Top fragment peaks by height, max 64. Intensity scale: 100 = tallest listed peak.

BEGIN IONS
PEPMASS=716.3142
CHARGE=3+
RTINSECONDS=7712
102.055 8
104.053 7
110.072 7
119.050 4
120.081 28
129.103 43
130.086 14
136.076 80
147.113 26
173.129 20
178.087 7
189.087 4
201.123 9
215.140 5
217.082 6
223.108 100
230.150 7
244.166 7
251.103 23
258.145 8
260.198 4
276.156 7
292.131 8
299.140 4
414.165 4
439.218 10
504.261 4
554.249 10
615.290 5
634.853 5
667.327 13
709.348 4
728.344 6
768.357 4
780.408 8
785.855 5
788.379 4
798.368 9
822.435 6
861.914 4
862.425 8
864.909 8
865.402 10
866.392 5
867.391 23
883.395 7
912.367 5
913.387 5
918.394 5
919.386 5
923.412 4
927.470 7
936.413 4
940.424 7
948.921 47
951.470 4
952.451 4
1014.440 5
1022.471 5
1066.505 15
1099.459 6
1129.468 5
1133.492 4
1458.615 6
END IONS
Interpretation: SYYYDRAVDTDMIDYEK [very high]
Modifications: none; Protein match: Nucleoside diphosphate phosphatase ENTPD5 (ENTPD5, O75356); Residues: 330-346; Organism: Homo sapiens
Ion assignments: 147.11 -> y1, 276.16 -> y2, 439.22 -> y3, 554.25 -> y4, 667.33 -> y5, 798.37 -> y6, 913.39 -> y7, 1014.44 -> y8, 1129.47 -> y9, 728.34 -> y12++, 785.86 -> y13++, 867.39 -> y14++, 948.92 -> y15++, 251.10 -> b2, 414.17 -> b3, 919.39 -> b7, 1133.49 -> b9, 129.10 -> y1-H2O, 130.09 -> y1-NH3, 258.15 -> y2-H2O, 223.11 -> a2, 189.09 -> internal-DT-CO, 217.08 -> internal-DT, 102.06 -> imm(E), 104.05 -> imm(M), 136.08 -> imm(Y)

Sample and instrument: Taxonomy: Homo sapiens. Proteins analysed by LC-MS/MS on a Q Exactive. Experimental condition: method: Q Exactive, LC-MS/MS. Fragmentation was done with HCD.